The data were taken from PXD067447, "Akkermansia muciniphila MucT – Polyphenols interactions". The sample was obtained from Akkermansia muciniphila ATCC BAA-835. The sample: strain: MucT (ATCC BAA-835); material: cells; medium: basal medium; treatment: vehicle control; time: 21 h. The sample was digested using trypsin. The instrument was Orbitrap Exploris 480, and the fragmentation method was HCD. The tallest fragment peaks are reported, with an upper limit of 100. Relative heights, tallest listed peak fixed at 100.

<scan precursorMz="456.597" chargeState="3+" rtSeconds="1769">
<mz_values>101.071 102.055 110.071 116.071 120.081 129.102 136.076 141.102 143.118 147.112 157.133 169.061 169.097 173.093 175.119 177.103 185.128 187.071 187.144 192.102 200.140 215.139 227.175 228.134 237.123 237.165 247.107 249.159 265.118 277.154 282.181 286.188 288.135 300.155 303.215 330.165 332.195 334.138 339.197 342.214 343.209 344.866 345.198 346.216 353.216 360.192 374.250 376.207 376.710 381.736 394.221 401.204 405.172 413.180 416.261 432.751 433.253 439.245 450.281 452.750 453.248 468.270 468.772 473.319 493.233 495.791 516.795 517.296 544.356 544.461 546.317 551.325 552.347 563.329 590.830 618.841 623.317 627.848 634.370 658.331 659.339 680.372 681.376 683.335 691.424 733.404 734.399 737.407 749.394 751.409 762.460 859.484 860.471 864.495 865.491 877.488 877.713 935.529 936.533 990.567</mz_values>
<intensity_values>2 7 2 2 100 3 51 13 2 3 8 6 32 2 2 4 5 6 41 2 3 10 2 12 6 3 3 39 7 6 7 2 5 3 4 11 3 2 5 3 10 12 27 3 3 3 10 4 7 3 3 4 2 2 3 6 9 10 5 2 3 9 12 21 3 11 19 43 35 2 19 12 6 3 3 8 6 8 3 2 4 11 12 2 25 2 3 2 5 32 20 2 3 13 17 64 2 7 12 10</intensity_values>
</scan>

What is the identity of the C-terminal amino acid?
It is lysine (K).

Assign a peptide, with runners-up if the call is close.
LYTIDAFAVARK, high, 99%

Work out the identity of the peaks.
y1 (147.11), y2 (303.22), y3 (374.25), y4 (473.32), y4 2+ (237.17), y5 (544.36), y6 (691.42), y6 2+ (346.22), y7 (762.46), y7 2+ (381.74), y8 (877.49), y8 2+ (439.25), y9 (990.57), y9 2+ (495.79), y10 2+ (546.32), y11 2+ (627.85), b2 (277.15), y1-H2O (129.10), y2-NH3 (286.19), y8-H2O (859.48), y8-NH3 (860.47), y11-H2O 2+ (618.84), b3-H2O (360.19), b6-H2O (659.34), a2 (249.16), int(TI-CO) (187.14), int(TI) (215.14), int(YT-CO) (237.12), int(YT-H2O) (247.11), int(YT) (265.12), int(IDA) (300.16), int(TID) (330.17), int(TIDA) (401.20), F immonium (120.08), Y immonium (136.08)
Likely also present: EGFPAIAETFRK (3+), giving b2 (187.07), b3 (334.14), y3 (450.28), y5 (680.37), y6 (751.41), y7 (864.50), y8 (935.53)